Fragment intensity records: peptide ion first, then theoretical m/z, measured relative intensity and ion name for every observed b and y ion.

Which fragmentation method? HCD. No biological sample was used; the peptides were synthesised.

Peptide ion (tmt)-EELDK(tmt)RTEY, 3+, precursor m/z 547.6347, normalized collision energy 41
> 182.081 | 140 y1
> 359.213 | 230 b1
> 463.269 | 789 y5++
> 488.255 | 529 b2
> 520.782 | 10 y6++
> 537.316 | 220 b5++
> 568.273 | 40 y4
> 577.324 | 70 y7++
> 601.339 | 180 b3
> 641.846 | 70 y8++
> 716.366 | 999 b4
> 925.530 | 20 y5
> 1040.557 | 10 y6

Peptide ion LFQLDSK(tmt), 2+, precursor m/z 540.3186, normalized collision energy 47
> 261.160 | 150 b2
> 376.276 | 440 y1
> 389.218 | 50 b3
> 463.308 | 999 y2
> 578.335 | 619 y3
> 691.419 | 310 y4
> 819.477 | 40 y5

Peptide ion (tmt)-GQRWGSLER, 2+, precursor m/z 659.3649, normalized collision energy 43
> 175.119 | 999 y1
> 287.192 | 100 b1
> 304.162 | 40 y2
> 407.730 | 30 b5++
> 415.250 | 90 b2
> 417.246 | 30 y3
> 451.246 | 50 b6++
> 507.788 | 50 b7++
> 561.299 | 100 y5
> 571.351 | 80 b3
> 572.309 | 220 b8++
> 747.378 | 170 y6
> 814.452 | 30 b5
> 901.484 | 30 b6
> 1014.568 | 50 b7

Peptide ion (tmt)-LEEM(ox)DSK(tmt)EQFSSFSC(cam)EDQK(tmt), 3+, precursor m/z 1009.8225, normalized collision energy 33
> 343.254 | 222 b1
> 376.276 | 377 y1
> 472.297 | 178 b2
> 504.334 | 999 y2
> 601.339 | 178 b3
> 619.361 | 244 y3
> 718.871 | 155 b8++
> 748.404 | 133 y4
> 782.900 | 222 b9++
> 856.434 | 133 b10++
> 863.402 | 266 b5
> 899.950 | 111 b11++
> 908.435 | 155 y5
> 943.466 | 89 b12++
> 1017.001 | 67 b13++
> 1039.517 | 89 y13++
> 1083.033 | 533 y14++
> 1140.546 | 89 y15++
> 1142.535 | 89 y7
> 1229.567 | 133 y8
> 1262.567 | 222 b17++
> 1316.599 | 67 y9

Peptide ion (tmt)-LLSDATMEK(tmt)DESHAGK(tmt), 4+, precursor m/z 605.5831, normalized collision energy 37
> 321.200 | 270 y4++
> 343.254 | 130 b1
> 364.716 | 110 y5++
> 376.276 | 170 y1
> 429.238 | 50 y6++
> 433.297 | 819 y2
> 443.922 | 30 y8+++
> 456.338 | 90 b2
> 486.751 | 10 y7++
> 486.937 | 10 y9+++
> 504.334 | 999 y3
> 530.617 | 10 y10+++
> 543.370 | 50 b3
> 564.299 | 20 y11+++
> 587.978 | 60 y12+++
> 639.333 | 60 b13+++
> 641.393 | 120 y4
> 655.331 | 20 y14+++
> 658.397 | 370 b4
> 663.012 | 50 b14+++
> 665.380 | 80 y8++
> 693.026 | 40 y15+++
> 724.415 | 80 b9++
> 728.425 | 80 y5
> 729.434 | 230 b5
> 729.901 | 90 y9++
> 781.929 | 340 b10++
> 795.422 | 100 y10++
> 830.482 | 200 b6
> 845.945 | 80 y11++
> 846.450 | 370 b11++
> 857.468 | 30 y6
> 881.464 | 190 y12++
> 889.966 | 420 b12++
> 938.977 | 20 y13++
> 958.495 | 10 b13++
> 961.523 | 40 b7
> 972.495 | 30 y7
> 982.493 | 30 y14++
> 1090.565 | 30 b8

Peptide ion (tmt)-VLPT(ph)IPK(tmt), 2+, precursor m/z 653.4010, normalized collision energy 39
> 329.239 | 809 b1
> 376.276 | 180 y1
> 442.323 | 799 b2
> 473.328 | 999 y2
> 489.285 | 10 y6++
> 539.375 | 20 b3
> 586.413 | 140 y3
> 864.479 | 10 y5

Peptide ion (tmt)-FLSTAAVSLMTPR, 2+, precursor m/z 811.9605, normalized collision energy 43
> 175.119 | 280 y1
> 272.172 | 480 y2
> 373.219 | 100 y3
> 377.239 | 999 b1
> 402.226 | 20 y7++
> 490.323 | 370 b2
> 504.260 | 90 y4
> 577.355 | 240 b3
> 617.344 | 80 y5
> 678.402 | 260 b4
> 704.376 | 100 y6
> 749.440 | 539 b5
> 803.444 | 80 y7
> 820.477 | 619 b6
> 874.482 | 80 y8
> 919.545 | 190 b7
> 945.519 | 110 y9
> 1006.577 | 200 b8
> 1046.566 | 70 y10
> 1133.598 | 200 y11
> 1246.682 | 160 y12

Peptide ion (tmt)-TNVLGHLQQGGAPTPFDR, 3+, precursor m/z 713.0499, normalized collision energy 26
> 175.119 | 210 y1
> 426.250 | 889 b6++
> 482.793 | 739 b7++
> 534.267 | 210 y4
> 544.329 | 60 b3
> 546.822 | 969 b8++
> 587.286 | 60 y11++
> 610.851 | 929 b9++
> 635.315 | 30 y5
> 639.362 | 300 b10++
> 643.828 | 130 y12++
> 657.413 | 130 b4
> 667.873 | 290 b11++
> 703.391 | 999 b12++
> 712.357 | 90 y13++
> 714.435 | 270 b5
> 732.367 | 689 y6
> 740.868 | 90 y14++
> 797.410 | 20 y15++
> 802.441 | 190 b14++
> 803.405 | 90 y7
> 851.494 | 300 b6
> 860.426 | 210 y8
> 917.448 | 559 y9
> 964.578 | 150 b7
> 982.015 | 220 b17++
> 1045.506 | 529 y10
> 1173.565 | 360 y11
> 1286.649 | 110 y12

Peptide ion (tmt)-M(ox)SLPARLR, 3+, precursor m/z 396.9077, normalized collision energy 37
> 175.119 | 932 y1
> 222.656 | 44 y3++
> 288.203 | 266 y2
> 306.701 | 666 y5++
> 363.243 | 999 y6++
> 377.206 | 200 b1
> 406.759 | 733 y7++
> 444.304 | 44 y3
> 451.260 | 22 b6++
> 464.238 | 266 b2
> 515.341 | 133 y4
> 612.394 | 821 y5
> 812.510 | 155 y7

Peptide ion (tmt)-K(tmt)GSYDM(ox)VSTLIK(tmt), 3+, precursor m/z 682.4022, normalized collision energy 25
> 294.218 | 20 b1++
> 352.249 | 20 y4++
> 366.244 | 20 b3++
> 376.276 | 400 y1
> 395.765 | 10 y5++
> 447.776 | 70 b4++
> 489.360 | 539 y2
> 505.290 | 999 b5++
> 578.807 | 290 b6++
> 587.428 | 20 b1
> 602.444 | 240 y3
> 628.341 | 480 b7++
> 657.862 | 30 y9++
> 671.857 | 350 b8++
> 703.492 | 280 y4
> 722.381 | 290 b9++
> 778.923 | 350 b10++
> 790.524 | 450 y5
> 835.465 | 180 b11++
> 889.592 | 90 y6
> 1009.572 | 40 b5
> 1036.627 | 210 y7
> 1151.654 | 10 y8
> 1156.607 | 20 b6
> 1255.676 | 20 b7

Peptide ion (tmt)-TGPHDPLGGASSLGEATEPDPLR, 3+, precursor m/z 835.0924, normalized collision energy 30
> 175.119 | 170 y1
> 311.679 | 120 b4++
> 331.218 | 60 b1
> 369.193 | 999 b5++
> 385.256 | 949 y3
> 388.239 | 100 b2
> 417.719 | 350 b6++
> 474.261 | 280 b7++
> 485.292 | 40 b3
> 500.283 | 20 y4
> 502.772 | 160 b8++
> 531.282 | 410 b9++
> 566.801 | 330 b10++
> 597.336 | 370 y5
> 610.317 | 150 b11++
> 622.351 | 240 b4
> 653.833 | 120 b12++
> 710.375 | 30 b13++
> 726.378 | 100 y6
> 737.378 | 879 b5
> 738.886 | 130 b14++
> 803.407 | 170 b15++
> 827.426 | 210 y7
> 838.926 | 60 b16++
> 883.950 | 30 y18++
> 889.450 | 20 b17++
> 898.463 | 300 y8
> 947.515 | 80 b7
> 1004.536 | 60 b8
> 1027.505 | 140 y9
> 1061.558 | 60 b9
> 1084.527 | 739 y10
> 1132.595 | 70 b10
> 1197.611 | 180 y11
> 1219.627 | 30 b11
> 1284.643 | 190 y12
> 1306.659 | 20 b12
> 1371.675 | 210 y13
> 1442.712 | 90 y14
> 1499.734 | 70 y15
> 1556.755 | 210 y16
> 1669.839 | 30 y17
> 1766.892 | 40 y18